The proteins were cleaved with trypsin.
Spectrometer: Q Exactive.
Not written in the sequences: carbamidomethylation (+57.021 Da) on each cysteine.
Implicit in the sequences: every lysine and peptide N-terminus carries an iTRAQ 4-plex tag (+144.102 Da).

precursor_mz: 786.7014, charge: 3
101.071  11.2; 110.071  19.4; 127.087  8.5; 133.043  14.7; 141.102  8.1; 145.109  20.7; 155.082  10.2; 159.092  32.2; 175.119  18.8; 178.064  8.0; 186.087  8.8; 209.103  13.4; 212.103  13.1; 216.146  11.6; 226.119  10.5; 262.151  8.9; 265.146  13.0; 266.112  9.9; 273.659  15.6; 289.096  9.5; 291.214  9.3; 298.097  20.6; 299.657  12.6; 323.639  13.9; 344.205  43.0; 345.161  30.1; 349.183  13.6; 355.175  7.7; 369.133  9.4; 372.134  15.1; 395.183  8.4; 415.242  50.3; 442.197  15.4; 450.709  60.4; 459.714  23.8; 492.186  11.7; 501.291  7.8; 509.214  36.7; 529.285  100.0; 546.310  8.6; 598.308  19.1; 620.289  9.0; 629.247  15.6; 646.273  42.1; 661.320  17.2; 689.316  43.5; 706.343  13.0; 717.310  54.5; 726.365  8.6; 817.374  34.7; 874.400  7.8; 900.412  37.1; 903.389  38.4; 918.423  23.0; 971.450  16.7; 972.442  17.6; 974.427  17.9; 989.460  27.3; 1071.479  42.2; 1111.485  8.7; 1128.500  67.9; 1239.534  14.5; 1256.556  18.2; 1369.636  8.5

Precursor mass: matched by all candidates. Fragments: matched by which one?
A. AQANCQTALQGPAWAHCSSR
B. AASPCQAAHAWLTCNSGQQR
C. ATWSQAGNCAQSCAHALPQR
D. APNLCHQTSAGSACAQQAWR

A. How many b and y ions does each candidate match? 22 for A, 2 for B, 2 for C and 2 for D.

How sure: firm
What each peak is: y1 = 175.12, y2 = 262.15, y3 = 349.18, y4 = 509.21, y5 = 646.27, y5++ = 323.64, y6 = 717.31, y7 = 903.39, y8 = 974.43, y9 = 1071.48, y10 = 1128.50, y11 = 1256.56, y12 = 1369.64, y17++ = 972.44, b1 = 216.15, b2 = 344.21, b3 = 415.24, b4 = 529.29, b5 = 689.32, b6 = 817.37, b7 = 918.42, b8 = 989.46, y4-NH3 = 492.19, y5-NH3 = 629.25, y11-NH3 = 1239.53, b7-H2O = 900.41, b8-H2O = 971.45, a4 = 501.29, a5 = 661.32, internal-GP-CO = 127.09, internal-GP = 155.08, internal-AN = 186.09, internal-AH = 209.10, internal-GPA = 226.12, internal-CQ = 289.10, internal-HC = 298.10, internal-PAW = 355.18, internal-AHC = 369.13, internal-WAH = 395.18, Imm-Q = 101.07, Imm-H = 110.07, Imm-C(cam) = 133.04, Imm-W = 159.09, whole tag = 145.11